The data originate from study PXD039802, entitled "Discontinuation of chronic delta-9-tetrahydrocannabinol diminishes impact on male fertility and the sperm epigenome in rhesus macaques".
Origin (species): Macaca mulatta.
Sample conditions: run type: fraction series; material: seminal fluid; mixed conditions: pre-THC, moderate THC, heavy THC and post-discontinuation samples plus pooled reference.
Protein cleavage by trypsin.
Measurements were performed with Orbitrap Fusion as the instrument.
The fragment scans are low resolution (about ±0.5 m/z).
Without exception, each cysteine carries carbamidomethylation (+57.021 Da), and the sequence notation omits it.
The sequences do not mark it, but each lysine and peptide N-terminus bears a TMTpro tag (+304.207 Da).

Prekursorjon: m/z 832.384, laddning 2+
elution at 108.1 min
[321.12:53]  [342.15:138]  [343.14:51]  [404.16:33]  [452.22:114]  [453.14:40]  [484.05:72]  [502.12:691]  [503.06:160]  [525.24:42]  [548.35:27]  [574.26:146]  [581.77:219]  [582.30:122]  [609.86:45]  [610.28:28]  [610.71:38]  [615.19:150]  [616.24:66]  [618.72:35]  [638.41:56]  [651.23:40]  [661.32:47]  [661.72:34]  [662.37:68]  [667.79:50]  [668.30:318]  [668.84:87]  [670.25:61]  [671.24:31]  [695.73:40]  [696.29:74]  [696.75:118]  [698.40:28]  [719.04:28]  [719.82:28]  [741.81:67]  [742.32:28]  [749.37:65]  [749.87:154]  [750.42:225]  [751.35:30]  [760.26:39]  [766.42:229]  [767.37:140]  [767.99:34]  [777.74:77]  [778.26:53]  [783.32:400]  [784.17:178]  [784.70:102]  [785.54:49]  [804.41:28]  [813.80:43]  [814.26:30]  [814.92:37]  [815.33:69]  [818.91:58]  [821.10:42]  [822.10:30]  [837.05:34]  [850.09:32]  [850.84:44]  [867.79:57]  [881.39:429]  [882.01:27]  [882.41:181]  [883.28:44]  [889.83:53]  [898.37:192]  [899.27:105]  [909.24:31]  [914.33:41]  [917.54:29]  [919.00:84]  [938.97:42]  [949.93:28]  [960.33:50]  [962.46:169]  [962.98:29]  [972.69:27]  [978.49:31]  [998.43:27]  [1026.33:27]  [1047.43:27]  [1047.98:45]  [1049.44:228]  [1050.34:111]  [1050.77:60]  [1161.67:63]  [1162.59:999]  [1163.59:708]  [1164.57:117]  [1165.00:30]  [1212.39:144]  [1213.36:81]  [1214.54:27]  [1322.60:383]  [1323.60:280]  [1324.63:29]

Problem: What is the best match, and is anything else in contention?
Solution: FWQDPALCCY, firm

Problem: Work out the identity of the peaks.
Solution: [(342.15, "y2"), (452.22, "b1"), (453.14, "b1 M+1"), (502.12, "y3"), (503.06, "y3 M+1"), (610.28, "a2"), (615.19, "y4"), (616.24, "y4 M+1"), (638.41, "b2"), (749.37, "b3-NH3"), (766.42, "b3"), (767.37, "b3 M+1"), (783.32, "y6"), (784.17, "y6 M+1"), (881.39, "b4"), (898.37, "y7"), (899.27, "y7 M+1"), (978.49, "b5"), (1026.33, "y8"), (1049.44, "b6"), (1050.34, "b6 M+1"), (1162.59, "b7"), (1163.59, "b7 M+1"), (1212.39, "y9"), (1213.36, "y9 M+1"), (1322.60, "b8"), (1323.60, "b8 M+1")]

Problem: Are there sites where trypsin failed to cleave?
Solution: No missed cleavages.

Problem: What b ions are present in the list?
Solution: b1, b2, b3, b4, b5, b6, b7 and b8.